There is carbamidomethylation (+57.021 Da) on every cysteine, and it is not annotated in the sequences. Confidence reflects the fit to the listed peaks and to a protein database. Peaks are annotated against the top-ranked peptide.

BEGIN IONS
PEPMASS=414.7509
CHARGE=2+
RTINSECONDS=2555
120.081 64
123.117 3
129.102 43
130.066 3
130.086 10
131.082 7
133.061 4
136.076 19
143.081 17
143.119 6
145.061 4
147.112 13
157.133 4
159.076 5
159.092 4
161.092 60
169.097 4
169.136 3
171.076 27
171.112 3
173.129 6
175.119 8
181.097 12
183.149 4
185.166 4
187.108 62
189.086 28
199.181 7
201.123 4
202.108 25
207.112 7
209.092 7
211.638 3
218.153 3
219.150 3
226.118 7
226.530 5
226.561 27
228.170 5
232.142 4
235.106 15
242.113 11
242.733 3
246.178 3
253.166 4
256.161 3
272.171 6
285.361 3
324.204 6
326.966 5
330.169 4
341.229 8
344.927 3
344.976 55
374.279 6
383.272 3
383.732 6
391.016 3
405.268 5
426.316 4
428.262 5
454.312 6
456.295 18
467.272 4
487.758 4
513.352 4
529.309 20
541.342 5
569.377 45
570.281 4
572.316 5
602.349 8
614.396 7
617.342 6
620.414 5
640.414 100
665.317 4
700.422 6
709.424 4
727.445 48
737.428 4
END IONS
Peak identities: {"y2 +PA": 187.108, "y4 +RI": 456.295, "y5 +I": 569.377, "y6 +A": 640.414, "y7 +S": 727.445, "b2 +TS": 189.086, "b5 +AIR": 529.309, "y2-18": 169.097, "b2-18": 171.076, "b3-18": 242.113, "a2": 161.092, "int(SA-28)": 131.082, "int(SA)": 159.076, "int(AIR)": 341.229, "int(SAIR)": 428.262, "int(AIRI)": 454.312}
Call: TSAIRIPA
Match probability: 0.99
Formula: C36H65N11O11 | Matched intensity: 45% | Backbone bonds with an ion: 6 of 7 | From protein: Type I glutamate--ammonia ligase (glnA, A0ABX5QTI6) | Protein positions: 332-339 | Organism: Fervidobacterium changbaicum | Precursor neutral mass: 827.487 Da | Stretches of unproven order: P7-A8

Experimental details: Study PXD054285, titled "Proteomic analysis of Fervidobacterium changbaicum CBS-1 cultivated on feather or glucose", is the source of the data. This one is from Fervidobacterium changbaicum. For digestion, trypsin was used. The instrument was Orbitrap Exploris 480.